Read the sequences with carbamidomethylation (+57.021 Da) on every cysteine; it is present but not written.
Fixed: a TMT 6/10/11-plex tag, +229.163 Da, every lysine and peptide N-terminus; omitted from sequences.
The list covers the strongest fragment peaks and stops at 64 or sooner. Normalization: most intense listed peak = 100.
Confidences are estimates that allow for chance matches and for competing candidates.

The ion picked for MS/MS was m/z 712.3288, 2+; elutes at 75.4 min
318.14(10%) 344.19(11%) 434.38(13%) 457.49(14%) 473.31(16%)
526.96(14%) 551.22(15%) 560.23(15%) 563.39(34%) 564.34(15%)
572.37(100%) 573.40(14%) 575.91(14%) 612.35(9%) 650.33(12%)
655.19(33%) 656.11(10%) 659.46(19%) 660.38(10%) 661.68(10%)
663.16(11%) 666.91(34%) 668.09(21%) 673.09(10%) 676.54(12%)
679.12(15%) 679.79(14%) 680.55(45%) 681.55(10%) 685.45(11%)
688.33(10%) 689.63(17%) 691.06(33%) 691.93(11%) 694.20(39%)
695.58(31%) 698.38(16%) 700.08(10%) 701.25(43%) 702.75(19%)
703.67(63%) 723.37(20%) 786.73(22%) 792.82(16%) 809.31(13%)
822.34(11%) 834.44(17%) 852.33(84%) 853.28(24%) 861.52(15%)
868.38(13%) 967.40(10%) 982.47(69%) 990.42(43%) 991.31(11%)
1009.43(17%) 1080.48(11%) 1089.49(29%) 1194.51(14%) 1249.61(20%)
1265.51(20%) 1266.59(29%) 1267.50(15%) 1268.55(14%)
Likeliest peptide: NLDECEVCR
Probability: 99%
Modifications: only the fixed ones
Monoisotopic mass: 1422.6434 Da
Backbone bonds with an ion: 8 of 8
Measured neutral mass: 1422.643 Da
Order not fixed by the main ion series: none
Ions assigned:
y3 434.38
y4 563.39
y5 723.37
y6 852.33
y7 967.40
y8 1080.48
b1 344.19
b3 572.37
b4 701.25
b5 861.52
b6 990.42
b7 1089.49
b8 1249.61
y2-NH3 318.14
precursor-H2O^2 703.67
y4 M+1 564.34
b3 M+1 573.40
y6 M+1 853.28
b6 M+1 991.31

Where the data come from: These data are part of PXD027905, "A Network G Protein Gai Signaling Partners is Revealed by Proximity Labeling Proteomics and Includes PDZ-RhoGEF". The sample analysed here came from Homo sapiens. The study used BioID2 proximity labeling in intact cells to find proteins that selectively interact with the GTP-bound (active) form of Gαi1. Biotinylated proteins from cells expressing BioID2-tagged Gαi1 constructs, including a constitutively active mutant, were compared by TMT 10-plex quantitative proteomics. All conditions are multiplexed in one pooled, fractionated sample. The proteins were cleaved with trypsin. Acquisition details: instrument Orbitrap Fusion, fragmentation CID. The fragment scans are low resolution (about ±0.5 m/z).